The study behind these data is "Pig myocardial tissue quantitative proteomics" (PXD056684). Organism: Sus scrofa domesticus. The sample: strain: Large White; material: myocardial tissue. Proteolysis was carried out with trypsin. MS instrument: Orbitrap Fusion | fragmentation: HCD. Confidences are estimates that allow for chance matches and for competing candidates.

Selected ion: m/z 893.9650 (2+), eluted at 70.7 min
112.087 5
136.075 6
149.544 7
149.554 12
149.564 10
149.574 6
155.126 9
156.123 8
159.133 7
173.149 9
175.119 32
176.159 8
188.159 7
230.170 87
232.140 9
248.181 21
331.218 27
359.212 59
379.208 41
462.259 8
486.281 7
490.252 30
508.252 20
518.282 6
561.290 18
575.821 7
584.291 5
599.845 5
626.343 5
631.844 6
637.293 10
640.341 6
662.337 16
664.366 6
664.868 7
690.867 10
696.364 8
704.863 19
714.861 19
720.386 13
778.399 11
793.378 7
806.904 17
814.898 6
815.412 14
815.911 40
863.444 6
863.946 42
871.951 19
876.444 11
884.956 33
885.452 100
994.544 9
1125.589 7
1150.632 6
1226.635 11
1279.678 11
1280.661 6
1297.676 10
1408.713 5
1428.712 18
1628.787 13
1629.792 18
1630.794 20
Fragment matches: 175.12 = y1 | 232.14 = y2 | 379.21 = y3 | 508.25 = y4 | 637.29 = y5 | 994.54 = y6 | 1125.59 = y7 | 1226.64 = y8 | 1297.68 = y9 | 1428.71 = y10 | 714.86 = y10^2 | 359.21 = b1 | 490.25 = b2 | 561.29 = b3 | 662.34 = b4 | 793.38 = b5 | 1150.63 = b6 | 575.82 = b6^2 | 1279.68 = b7 | 640.34 = b7^2 | 1408.71 = b8 | 704.86 = b8^2 | 778.40 = b9^2 | 806.90 = b10^2 | 331.22 = a1 | 462.26 = a2 | 884.96 = p-H2O^2 | 885.45 = p-NH3^2 | 112.09 = R-NH3 immonium | 230.17 = whole tag
Shortlist:
1. [TMT6plex]-EMATMK[TMT6plex]EEFGR	confident, 99%
Calculated mass: 1785.9159 Da; Explained intensity: 63%; Cleavages seen: 10 of 10; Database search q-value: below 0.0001